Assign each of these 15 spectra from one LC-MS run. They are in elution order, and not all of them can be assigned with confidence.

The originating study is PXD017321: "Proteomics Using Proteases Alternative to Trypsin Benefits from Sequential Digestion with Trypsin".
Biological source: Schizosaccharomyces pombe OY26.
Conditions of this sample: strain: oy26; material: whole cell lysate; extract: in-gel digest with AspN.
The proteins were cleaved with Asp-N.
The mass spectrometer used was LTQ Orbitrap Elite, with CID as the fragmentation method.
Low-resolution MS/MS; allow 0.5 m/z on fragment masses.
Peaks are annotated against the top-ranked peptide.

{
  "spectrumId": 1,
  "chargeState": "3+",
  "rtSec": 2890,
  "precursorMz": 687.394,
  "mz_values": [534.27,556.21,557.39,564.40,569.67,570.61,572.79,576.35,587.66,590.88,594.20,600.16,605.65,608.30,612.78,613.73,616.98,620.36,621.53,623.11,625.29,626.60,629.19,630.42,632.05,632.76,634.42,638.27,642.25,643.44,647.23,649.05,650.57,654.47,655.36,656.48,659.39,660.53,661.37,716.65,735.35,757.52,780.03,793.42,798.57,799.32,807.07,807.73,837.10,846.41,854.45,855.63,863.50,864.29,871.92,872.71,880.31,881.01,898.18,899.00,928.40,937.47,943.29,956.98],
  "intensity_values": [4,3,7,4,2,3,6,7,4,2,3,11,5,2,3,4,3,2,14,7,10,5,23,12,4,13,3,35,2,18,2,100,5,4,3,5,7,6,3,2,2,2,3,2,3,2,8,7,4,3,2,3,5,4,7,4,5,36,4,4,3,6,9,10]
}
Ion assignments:
ion	m/z
y17+++	625.29
b6	629.19
b18+++	638.27
y18+++	649.05
y16++	881.01
b18++	956.98
What it could be:
  DAISNKIRKTGRKLSGSVE at M+1 | 0.95
Intensity explained: 43%

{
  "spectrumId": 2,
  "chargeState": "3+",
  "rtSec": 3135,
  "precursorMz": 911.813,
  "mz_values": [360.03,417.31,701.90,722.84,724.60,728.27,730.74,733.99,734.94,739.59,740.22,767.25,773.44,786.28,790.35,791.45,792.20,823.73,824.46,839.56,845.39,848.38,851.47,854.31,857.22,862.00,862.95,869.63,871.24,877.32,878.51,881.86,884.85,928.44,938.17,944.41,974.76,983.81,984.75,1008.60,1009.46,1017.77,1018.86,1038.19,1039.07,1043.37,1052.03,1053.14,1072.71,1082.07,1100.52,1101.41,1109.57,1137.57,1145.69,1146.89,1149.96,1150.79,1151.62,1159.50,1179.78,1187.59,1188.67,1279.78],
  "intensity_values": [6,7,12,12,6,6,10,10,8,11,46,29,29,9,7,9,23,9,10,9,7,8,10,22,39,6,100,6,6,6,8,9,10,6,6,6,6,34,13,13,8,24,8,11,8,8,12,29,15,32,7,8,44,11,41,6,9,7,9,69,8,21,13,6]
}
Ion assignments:
ion	m/z
y3	360.03
y4	417.31
b18+++	701.90
y13++ or b12++	722.84
b19+++	740.22
y7	767.25
b13++	791.45
b22+++	824.46
b23+++	862.95
y8-H2O	877.32
b17-H2O++	974.76
b17++	983.81
y18-H2O++	1008.60
y18++	1017.77
b18++	1052.03
y19-H2O++	1072.71
b19++	1109.57
y20++	1145.69
y11	1151.62
b21++	1187.59
What it could be:
  TNNLKKTVYLIRHGQAQHNVGPDE at M+1 | 0.85
Intensity explained: 45%

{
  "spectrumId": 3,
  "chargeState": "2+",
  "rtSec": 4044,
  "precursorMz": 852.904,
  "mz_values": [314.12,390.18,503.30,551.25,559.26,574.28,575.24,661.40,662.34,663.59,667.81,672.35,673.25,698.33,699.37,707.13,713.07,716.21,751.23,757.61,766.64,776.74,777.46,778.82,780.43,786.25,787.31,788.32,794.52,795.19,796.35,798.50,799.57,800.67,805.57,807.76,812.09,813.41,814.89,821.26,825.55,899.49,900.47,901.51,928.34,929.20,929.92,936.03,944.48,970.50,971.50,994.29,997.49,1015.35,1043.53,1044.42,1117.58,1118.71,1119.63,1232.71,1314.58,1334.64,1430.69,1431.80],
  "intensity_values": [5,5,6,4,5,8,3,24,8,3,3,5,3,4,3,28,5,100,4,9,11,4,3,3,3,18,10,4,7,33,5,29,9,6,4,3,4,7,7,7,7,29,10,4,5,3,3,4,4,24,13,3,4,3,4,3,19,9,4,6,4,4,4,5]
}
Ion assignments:
ion	m/z
y4	390.18
y5	503.30
y6	574.28
y6 isotope	575.24
y7	661.40
y7 isotope	662.34
y14-H2O++	707.13
b7-H2O or y14++	716.21
y15-H2O++	757.61
y15++	766.64
y8-H2O	780.43
y16++	795.19
y8	798.50
y8 isotope	799.57
y9	899.49
y9 isotope	900.47
y10	970.50
y10 isotope	971.50
b10	1043.53
y11	1117.58
y11 isotope	1118.71
y12	1232.71
b13	1314.58
y14	1430.69
What it could be:
  DGTPTDFATHSALGGTR at M+1 | 0.99
Intensity explained: 67%

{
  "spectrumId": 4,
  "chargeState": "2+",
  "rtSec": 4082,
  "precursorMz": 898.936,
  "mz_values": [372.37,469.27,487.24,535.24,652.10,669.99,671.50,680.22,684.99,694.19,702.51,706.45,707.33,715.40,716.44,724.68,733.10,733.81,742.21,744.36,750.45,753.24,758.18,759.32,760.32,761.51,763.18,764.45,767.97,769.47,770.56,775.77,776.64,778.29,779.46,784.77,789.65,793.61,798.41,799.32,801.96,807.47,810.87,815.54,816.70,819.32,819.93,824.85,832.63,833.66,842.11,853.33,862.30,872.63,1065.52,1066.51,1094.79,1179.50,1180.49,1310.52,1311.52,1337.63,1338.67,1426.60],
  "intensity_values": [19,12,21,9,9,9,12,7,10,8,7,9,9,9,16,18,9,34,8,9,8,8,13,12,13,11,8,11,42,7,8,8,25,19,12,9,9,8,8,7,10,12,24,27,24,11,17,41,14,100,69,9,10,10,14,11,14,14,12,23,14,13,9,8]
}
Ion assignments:
ion	m/z
b4-H2O	469.27
b4	487.24
y7-NH3	715.40
b14++	733.81
a7	750.45
b7-H2O	760.32
b15-H2O++	767.97
b7	778.29
b7 isotope	779.46
b16++	833.66
b8-NH3	862.30
b10	1065.52
b10 isotope	1066.51
b11	1179.50
b11 isotope	1180.49
y13	1310.52
y13 isotope	1311.52
b13	1337.63
b13 isotope	1338.67
What it could be:
  DKKN[Deamidated]GAYTGENSAQSLI | 0.95
Intensity explained: 39%

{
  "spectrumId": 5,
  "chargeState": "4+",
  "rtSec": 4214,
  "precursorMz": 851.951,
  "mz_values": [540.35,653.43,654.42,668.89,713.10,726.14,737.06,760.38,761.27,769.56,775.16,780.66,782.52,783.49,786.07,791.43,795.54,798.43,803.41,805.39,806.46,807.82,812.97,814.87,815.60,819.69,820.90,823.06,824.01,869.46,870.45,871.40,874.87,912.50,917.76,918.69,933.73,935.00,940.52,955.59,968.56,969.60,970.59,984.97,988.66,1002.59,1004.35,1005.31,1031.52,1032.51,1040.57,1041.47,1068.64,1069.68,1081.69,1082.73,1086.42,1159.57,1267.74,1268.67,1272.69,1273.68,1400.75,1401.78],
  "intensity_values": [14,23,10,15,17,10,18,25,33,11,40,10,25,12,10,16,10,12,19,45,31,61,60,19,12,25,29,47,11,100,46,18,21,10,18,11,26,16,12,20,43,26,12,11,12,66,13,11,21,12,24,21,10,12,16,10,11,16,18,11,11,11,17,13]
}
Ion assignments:
ion	m/z
y4	540.35
y5	653.43
y5 isotope	654.42
b13++	769.56
b20+++	775.16
y6	782.52
y6 isotope	783.49
b7	805.39
y7	869.46
y7 isotope	870.45
y16++	933.73
y8	968.56
y8 isotope	969.60
b9	1031.52
b9 isotope	1032.51
b18++	1068.64
y9	1081.69
y9 isotope	1082.73
b10	1159.57
y11	1267.74
y11 isotope	1268.67
b11	1272.69
b11 isotope	1273.68
b12	1400.75
b12 isotope	1401.78
What it could be:
  DYAERAVPEQIKHKVNEKGELVSEIVRHE at M+2 | 0.98
Intensity explained: 42%

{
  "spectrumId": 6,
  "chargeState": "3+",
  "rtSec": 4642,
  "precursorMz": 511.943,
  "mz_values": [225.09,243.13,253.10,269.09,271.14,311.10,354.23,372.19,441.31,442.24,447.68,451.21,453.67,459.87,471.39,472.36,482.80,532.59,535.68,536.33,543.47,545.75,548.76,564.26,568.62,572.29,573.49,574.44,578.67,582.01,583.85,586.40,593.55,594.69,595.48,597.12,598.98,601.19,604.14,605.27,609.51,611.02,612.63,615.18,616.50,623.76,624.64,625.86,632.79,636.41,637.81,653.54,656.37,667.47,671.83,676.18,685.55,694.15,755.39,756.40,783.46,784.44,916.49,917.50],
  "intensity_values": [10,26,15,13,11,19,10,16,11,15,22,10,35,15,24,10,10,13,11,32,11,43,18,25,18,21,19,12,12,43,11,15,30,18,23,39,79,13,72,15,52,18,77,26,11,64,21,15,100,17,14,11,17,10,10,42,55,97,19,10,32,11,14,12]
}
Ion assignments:
ion	m/z
a2	243.13
b2-H2O	253.10
b2	271.14
y2	311.10
b3-H2O	354.23
b3	372.19
b4	471.39
b4 isotope	472.36
y9++	532.59
y10++	582.01
b11++	612.63
y11++	632.79
b12++	694.15
b7	783.46
b7 isotope	784.44
What it could be:
  [Acetyl]-DLTVKLAKPTNYE | 0.85
Intensity explained: 31%

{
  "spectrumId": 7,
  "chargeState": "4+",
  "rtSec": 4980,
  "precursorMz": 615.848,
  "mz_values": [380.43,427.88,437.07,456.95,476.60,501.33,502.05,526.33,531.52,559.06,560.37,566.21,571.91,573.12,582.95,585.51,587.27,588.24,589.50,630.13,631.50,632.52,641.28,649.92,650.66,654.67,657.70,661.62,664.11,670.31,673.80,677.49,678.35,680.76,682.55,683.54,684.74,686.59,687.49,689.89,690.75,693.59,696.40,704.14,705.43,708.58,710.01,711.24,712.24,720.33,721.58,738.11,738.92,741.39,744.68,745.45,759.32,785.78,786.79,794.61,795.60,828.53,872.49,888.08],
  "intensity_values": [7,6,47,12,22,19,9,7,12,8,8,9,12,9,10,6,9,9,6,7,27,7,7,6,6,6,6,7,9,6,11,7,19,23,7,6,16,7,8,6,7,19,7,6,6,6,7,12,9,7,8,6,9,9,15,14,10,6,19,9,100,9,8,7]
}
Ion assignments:
ion	m/z
y9++	437.07
y15+++	531.52
y11++	559.06
y6	560.37
y7 or y12-H2O++	631.50
b6	670.31
y19+++	678.35
b7	741.39
y8	759.32
y9	872.49
What it could be:
  DLTVKLAKPTNYEDIKAAIKAAS | 0.99
Intensity explained: 21%; Peptide ends: one end was not made by the enzyme

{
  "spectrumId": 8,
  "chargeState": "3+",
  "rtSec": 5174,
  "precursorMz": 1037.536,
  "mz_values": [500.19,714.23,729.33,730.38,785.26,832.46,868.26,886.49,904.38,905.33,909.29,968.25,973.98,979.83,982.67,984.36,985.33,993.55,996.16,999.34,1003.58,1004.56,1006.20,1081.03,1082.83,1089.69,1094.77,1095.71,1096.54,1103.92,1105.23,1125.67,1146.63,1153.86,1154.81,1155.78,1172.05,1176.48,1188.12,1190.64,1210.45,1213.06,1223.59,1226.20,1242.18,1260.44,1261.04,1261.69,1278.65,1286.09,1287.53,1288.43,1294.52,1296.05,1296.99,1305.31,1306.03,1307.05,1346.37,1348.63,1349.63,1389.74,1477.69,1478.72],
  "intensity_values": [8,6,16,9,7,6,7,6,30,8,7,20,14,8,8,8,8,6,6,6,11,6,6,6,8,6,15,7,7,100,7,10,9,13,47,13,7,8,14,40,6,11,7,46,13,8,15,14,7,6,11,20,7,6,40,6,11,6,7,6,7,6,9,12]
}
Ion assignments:
ion	m/z
b5	500.19
b7	729.33
b7 isotope	730.38
b17++	832.46
b18++	868.26
y9-H2O	886.49
y9	904.38
y9 isotope	905.33
b20++	968.25
b30+++	973.98
y20++	979.83
b10	984.36
b21++	1003.58
b23-H2O++	1094.77
b23++	1103.92
b25++	1188.12
y25++	1190.64
b13	1223.59
b27++ or y13-NH3	1287.53
b14	1294.52
y27++	1306.03
b15-H2O	1389.74
What it could be:
  DAELAKTPSAPAAALKKAAEAAEPATVTEDAT at M+1 | 0.90
Intensity explained: 44%

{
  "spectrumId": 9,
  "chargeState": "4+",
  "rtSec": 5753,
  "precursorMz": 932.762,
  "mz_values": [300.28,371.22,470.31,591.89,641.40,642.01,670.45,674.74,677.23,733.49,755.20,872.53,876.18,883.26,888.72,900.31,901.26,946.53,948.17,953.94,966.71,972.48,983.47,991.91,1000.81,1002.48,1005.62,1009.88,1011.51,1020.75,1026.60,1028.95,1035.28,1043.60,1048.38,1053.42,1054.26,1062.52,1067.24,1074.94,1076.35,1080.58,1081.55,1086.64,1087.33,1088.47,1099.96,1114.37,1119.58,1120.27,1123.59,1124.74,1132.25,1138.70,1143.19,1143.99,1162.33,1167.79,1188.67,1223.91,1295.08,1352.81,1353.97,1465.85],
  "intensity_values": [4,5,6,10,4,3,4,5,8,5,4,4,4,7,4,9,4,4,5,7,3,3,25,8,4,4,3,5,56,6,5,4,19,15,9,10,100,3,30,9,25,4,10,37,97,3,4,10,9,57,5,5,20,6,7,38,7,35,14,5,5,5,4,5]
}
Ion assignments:
ion	m/z
b3	300.28
b4	371.22
b5	470.31
b12++	591.89
b13++	641.40
y6	670.45
y19++	1011.51
b11	1026.60
b22++	1067.24
y20++	1074.94
b32+++	1076.35
y31+++	1086.64
y32+++	1119.58
b14	1352.81
b14 isotope	1353.97
What it could be:
  DLAAVVGEDVGRVAILQGPMAAKHSTKVNEPAKELL at M+1 | 0.65
  DLAAVVGEDVGRVAILQGPMAAKHSTKVN[Deamidated]EPAKELL | 0.25
The extra dalton could be deamidation or an isotope peak.

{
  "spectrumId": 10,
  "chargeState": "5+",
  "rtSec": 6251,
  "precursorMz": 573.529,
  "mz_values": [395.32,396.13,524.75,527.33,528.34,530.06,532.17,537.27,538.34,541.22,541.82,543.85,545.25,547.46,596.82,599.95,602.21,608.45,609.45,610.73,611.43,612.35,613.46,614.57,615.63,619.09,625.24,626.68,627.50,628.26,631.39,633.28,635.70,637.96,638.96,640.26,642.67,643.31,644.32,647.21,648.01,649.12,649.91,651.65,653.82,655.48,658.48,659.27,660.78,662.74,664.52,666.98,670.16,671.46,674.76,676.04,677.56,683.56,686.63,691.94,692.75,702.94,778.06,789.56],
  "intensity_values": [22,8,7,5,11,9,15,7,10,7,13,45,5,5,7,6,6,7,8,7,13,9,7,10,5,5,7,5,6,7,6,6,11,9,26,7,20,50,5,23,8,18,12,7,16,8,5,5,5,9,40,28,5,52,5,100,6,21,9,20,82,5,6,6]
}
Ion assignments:
ion	m/z
y5	692.75
What it could be:
  DSFNIDRARLLRNFLIEPLRKIY at M+1 | 0.65

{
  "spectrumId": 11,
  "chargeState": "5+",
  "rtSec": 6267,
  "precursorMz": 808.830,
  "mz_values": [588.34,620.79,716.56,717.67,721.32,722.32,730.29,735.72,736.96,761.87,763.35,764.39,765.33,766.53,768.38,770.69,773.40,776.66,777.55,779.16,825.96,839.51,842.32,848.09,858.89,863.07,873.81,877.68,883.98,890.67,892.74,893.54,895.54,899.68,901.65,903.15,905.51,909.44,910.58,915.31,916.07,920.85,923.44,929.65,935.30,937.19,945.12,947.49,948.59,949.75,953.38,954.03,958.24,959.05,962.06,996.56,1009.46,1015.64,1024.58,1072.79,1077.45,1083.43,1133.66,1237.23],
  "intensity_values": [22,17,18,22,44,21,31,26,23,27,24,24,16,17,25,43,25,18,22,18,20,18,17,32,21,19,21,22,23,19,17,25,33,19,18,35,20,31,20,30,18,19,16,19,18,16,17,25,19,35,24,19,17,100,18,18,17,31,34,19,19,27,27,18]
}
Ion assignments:
ion	m/z
y6	721.32
y6 isotope	722.32
y19++	1015.64
b30+++	1024.58
y10	1083.43
y23++	1237.23
What it could be:
  DIISSATLSKKPIIVGSWINPGTHIDLVGGFTPHMHEA at M+1 | 0.90
Intensity explained: 11%

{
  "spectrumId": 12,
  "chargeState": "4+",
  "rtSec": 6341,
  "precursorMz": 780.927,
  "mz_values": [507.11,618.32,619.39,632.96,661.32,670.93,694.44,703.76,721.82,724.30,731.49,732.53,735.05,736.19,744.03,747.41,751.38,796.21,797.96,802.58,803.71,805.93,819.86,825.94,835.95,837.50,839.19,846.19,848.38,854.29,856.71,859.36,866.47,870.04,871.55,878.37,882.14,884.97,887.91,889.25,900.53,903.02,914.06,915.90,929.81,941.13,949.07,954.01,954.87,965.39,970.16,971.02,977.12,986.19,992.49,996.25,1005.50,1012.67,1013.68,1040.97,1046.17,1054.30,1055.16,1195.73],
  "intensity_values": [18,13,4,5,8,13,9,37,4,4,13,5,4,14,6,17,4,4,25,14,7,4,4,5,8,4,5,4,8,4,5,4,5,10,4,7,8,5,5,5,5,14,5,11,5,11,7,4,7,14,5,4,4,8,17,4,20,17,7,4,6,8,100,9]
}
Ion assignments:
ion	m/z
y9++	507.11
y5	618.32
y5 isotope	619.39
b18+++	703.76
y6	731.49
y6 isotope	732.53
y7	802.58
y7 isotope	803.71
y17++ or y8	915.90
b17++	1005.50
y9	1012.67
y9 isotope	1013.68
What it could be:
  DIWVTSKLWC[Carbamidomethyl]NAHRAGLVPLALEKTLQ at M+1 | 0.60
  DIWVTSKLWC[Carbamidomethyl]N[Deamidated]AHRAGLVPLALEKTLQ | 0.30
The extra dalton could be deamidation or an isotope peak.

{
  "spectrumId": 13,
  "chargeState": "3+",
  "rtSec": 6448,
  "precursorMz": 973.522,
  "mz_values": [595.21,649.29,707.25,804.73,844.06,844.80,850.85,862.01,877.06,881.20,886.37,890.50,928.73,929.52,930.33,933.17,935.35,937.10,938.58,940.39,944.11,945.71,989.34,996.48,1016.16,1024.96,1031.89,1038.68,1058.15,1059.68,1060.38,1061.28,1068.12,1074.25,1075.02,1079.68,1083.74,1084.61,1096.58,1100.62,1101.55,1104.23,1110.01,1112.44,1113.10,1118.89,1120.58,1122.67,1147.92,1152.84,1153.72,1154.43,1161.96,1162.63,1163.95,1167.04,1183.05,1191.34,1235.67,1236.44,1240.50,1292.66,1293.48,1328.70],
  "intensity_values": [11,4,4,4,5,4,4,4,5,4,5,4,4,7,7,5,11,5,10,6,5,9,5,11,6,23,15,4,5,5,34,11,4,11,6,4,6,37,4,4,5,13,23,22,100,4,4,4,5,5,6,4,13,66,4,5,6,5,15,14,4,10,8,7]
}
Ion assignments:
ion	m/z
b5	595.21
y26+++	935.35
b26+++	938.58
b19++	1058.15
b10	1060.38
b10 isotope	1061.28
y20++	1084.61
y21-H2O++	1104.23
y21++	1113.10
y22++	1162.63
b23++	1292.66
y25++	1328.70
What it could be:
  DFANFVGPVIHQASFN[Deamidated]KLKKVLESAAS | 0.65
  DFANFVGPVIHQ[Deamidated]ASFNKLKKVLESAAS | 0.20

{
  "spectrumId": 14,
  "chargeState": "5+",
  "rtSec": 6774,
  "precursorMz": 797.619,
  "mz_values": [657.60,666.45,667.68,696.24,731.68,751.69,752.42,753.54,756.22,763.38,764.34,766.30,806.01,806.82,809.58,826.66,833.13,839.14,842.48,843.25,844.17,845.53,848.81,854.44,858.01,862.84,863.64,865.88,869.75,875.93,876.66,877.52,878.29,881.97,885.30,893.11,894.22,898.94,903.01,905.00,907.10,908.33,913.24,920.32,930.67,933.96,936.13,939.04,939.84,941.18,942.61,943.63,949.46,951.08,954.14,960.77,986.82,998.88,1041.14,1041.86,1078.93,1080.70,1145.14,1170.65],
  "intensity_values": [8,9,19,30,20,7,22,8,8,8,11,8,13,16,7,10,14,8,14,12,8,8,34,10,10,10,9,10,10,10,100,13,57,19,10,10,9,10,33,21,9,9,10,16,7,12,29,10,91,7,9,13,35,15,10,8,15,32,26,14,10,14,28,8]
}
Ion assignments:
ion	m/z
y6 or b6-NH3	696.24
y22+++	839.14
y16++	848.81
b17++	998.88
What it could be:
  DKPRSELSEIELARLEEYEFSAGPLSVLQQAVKNH at M+1 | 0.80

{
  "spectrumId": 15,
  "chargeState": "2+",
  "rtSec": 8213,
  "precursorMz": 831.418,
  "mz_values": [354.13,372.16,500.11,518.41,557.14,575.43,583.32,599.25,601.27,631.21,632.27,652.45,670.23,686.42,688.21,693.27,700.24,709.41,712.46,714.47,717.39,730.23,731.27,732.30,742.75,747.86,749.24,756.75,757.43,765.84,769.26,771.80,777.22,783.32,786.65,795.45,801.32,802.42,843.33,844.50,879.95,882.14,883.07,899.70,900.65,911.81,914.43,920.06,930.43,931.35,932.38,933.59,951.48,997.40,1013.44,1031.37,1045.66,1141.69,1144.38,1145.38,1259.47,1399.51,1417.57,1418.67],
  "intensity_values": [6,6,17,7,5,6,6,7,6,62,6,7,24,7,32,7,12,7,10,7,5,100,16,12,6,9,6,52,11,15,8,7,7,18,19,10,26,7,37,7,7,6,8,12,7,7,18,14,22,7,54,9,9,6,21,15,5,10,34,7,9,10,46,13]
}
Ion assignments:
ion	m/z
b3-H2O	354.13
b3	372.16
b4	500.11
y6-H2O	599.25
b5	631.21
b5 isotope	632.27
b6	730.23
b6 isotope	731.27
y7	732.30
y8-H2O	801.32
y8-H2O isotope	802.42
b7	843.33
b7 isotope	844.50
y9-H2O	914.43
b8	930.43
b8 isotope	931.35
y9	932.38
y10-H2O	1013.44
y10	1031.37
b10	1144.38
b10 isotope	1145.38
b11	1259.47
b13-H2O	1399.51
b13	1417.57
b13 isotope	1418.67
What it could be:
  [Acetyl]-DTLQMVISDVDGTLL | 0.90
Intensity explained: 57%